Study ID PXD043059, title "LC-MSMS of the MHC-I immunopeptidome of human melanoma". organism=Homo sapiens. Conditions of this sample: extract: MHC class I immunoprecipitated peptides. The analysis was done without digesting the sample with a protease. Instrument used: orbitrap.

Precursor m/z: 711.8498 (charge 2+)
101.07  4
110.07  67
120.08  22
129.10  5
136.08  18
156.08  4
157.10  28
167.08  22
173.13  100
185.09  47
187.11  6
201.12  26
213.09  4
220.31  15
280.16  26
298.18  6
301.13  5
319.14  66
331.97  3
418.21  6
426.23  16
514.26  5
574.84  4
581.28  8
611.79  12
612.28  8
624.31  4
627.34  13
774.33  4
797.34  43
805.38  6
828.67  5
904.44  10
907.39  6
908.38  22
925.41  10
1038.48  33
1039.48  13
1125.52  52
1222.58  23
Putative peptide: SIPSLQSEYVHY (prob. 99%)
Modified residues: none
Calculated monoisotopic mass: 1421.6827 Da
Mass error: +1.7 ppm
Bonds covered: 8 of 11
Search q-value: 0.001
Protein match: Dual specificity protein phosphatase CDC14A (CDC14A, Q9UNH5)
Protein's organism: Homo sapiens
Precursor neutral mass: 1421.685 Da
Fragment matches: y2 319.14; y3 418.21; y4 581.28; y6 797.34; y7 925.41; y8 1038.48; y9 1125.52; y10 1222.58; y10++ 611.79; b2 201.12; b3 298.18; y2-H2O 301.13; y7-H2O 907.39; y7-NH3 908.38; b3-H2O 280.16; a2 173.13; int. PS-CO 157.10; int. PS-H2O 167.08; int. PS 185.09; int. PSLQ 426.23; Q immonium 101.07; H immonium 110.07; Y immonium 136.08